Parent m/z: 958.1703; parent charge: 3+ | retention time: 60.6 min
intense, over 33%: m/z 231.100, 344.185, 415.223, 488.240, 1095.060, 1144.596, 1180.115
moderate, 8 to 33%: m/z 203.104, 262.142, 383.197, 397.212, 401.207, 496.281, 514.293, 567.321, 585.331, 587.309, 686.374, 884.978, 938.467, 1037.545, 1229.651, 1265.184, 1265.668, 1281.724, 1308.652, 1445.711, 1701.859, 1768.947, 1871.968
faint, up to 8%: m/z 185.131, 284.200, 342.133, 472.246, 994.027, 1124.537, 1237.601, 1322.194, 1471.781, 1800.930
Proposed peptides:
#1 TEIAVAVDSAFPLLHALADHDVVPEDK	0.99
Mods: none
Elemental formula: C129H202N32O42
Calculated mass: 2871.4654 Da
Precursor mass error: +8.2 ppm
Bonds covered: 18 of 26
From protein: Autoimmune regulator (AIRE, O43918)
Species: Homo sapiens
Observed mass: 2871.489 Da
Residues the ladder does not order: T1-E2, A10-F11, P12-L14, A16-L17, A18-D19, P24-E25, D26-K27
Peak labels:
488.24,y4
1180.12,y22++
231.10,b2
415.22,b4
1095.06,y20++
344.19,b3
1144.60,y21++
884.98,y16++
1037.55,y19++
1229.65,y23++
585.33,b6
514.29,b5
203.10,a2
401.21,y7++
938.47,y8
397.21,b4-H2O
1308.65,y12
1768.95,y16
262.14,y2
1445.71,y13
587.31,y5
496.28,b5-H2O
567.32,b6-H2O
686.37,y6
994.03,y18++
342.13,internal PED
185.13,internal IA
284.20,internal IAV
1124.54,y10

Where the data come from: The material is from Homo sapiens. For digestion, trypsin was used. Fragmentation was done with HCD.